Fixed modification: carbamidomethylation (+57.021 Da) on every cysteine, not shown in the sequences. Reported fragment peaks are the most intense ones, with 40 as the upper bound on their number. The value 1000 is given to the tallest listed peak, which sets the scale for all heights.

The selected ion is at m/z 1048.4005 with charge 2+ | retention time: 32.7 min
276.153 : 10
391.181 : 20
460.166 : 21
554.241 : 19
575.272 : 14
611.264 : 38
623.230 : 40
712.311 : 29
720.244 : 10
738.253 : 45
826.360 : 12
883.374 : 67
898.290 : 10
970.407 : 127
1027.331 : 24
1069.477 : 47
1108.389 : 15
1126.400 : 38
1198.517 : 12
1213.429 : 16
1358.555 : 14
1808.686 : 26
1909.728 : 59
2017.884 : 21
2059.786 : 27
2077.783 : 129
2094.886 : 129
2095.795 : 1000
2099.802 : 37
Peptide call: ADTGDYDCEVSGNTGYDEK - almost certain
Modified residues: only the fixed ones
Chemical formula: C84H122N22O39S
Theoretical neutral mass: 2094.7960 Da
Error: -4.6 ppm
Share of listed intensity explained: 83%
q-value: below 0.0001
Precursor neutral mass: 2094.786 Da
Fragment assignments:
276.153 : 10 "y2"
391.181 : 20 "y3"
460.166 : 21 "b5"
554.241 : 19 "y4"
575.272 : 14 "?"
611.264 : 38 "y5"
623.230 : 40 "b6"
712.311 : 29 "y6"
720.244 : 10 "b7-H2O"
738.253 : 45 "b7"
826.360 : 12 "y7"
883.374 : 67 "y8"
898.290 : 10 "b8"
970.407 : 127 "y9"
1027.331 : 24 "b9"
1069.477 : 47 "y10"
1108.389 : 15 "b10-H2O"
1126.400 : 38 "b10"
1198.517 : 12 "y11"
1213.429 : 16 "b11"
1358.555 : 14 "y12"
1808.686 : 26 "y16"
1909.728 : 59 "y17"
2017.884 : 21 "?"
2059.786 : 27 "?"
2077.783 : 129 "?"
2094.886 : 129 "?"
2095.795 : 1000 "parent"
2099.802 : 37 "?"

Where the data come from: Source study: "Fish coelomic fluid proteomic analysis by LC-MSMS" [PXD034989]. Peptides were produced with trypsin as the protease. The data come from timsTOF Pro.